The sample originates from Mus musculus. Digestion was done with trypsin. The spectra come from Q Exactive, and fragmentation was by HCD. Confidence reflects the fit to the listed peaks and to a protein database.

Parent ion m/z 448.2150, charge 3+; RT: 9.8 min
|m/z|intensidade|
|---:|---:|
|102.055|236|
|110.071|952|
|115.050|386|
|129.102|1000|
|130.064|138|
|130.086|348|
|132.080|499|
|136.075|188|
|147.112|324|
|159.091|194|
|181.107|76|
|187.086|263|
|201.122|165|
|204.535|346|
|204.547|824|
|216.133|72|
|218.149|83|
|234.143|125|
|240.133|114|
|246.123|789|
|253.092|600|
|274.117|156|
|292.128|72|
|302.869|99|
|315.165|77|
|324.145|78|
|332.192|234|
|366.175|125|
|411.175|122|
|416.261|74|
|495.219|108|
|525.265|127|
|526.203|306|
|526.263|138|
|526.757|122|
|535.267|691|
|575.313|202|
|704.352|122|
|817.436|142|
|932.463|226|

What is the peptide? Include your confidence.
SWHDIEKDNAK [99%]

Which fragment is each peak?
y1 = 147.112 | y2 = 218.149 | y3 = 332.192 | y5 = 575.313 | y6 = 704.352 | y7 = 817.436 | y8 = 932.463 | y9²⁺ = 535.267 | b2 = 274.117 | b3 = 411.175 | b4 = 526.203 | y1-H2O = 129.102 | y1-NH3 = 130.086 | y2-NH3 = 201.122 | y3-NH3 = 315.165 | y9-H2O²⁺ = 526.263 | y9-NH3²⁺ = 526.757 | a2 = 246.123 | int. HD = 253.092 | int. WH = 324.145 | int. HDI = 366.175 | int. HDIE = 495.219 | immonium E = 102.055 | immonium H = 110.071 | immonium W = 159.091